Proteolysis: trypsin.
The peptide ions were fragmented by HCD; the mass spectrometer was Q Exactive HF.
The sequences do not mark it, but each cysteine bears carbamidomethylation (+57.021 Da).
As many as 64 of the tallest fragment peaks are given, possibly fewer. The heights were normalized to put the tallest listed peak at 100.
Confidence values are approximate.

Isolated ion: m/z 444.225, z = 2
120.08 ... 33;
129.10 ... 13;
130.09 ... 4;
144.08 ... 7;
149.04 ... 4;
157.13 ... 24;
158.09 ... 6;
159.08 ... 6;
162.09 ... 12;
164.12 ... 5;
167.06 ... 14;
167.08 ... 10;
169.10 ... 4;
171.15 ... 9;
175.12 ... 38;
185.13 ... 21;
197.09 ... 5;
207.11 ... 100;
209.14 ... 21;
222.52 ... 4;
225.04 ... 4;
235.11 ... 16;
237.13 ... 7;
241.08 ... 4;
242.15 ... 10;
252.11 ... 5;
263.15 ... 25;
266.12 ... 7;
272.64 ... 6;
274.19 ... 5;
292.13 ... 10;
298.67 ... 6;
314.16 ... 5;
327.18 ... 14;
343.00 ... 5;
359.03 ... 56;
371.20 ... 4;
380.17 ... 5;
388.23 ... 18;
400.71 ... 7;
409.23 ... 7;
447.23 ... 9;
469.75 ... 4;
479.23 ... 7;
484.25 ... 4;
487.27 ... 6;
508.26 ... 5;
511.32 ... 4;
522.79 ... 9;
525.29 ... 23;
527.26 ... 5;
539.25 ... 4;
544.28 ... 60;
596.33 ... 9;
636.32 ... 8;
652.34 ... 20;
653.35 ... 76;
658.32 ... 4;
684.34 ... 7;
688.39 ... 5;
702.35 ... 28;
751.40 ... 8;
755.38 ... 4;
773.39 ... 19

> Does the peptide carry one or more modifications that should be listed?
No.

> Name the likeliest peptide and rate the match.
SFGAHNVR [0.99]

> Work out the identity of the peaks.
ion	m/z
y1 +R	175.12
y2 +V	274.19
y3 +N	388.23
y4 +H	525.29
y4^2+	263.15
y5 +A	596.33
y5^2+	298.67
y6 +G	653.35
y6^2+	327.18
y7^2+ +F	400.71
b2 +SF	235.11
b3 +G	292.13
y1-17	158.09
y3-17	371.20
y4-17	508.26
y6-17	636.32
a2	207.11
internal HN	252.11
internal GAH	266.12
internal GAHN	380.17
imm. F	120.08
Likely interfering peptide: IAGTPGTGGR (2+, m/z 443.74): b2 185.13, b3 242.15, y5 447.23, y6 544.28, y8 702.35, y9 773.39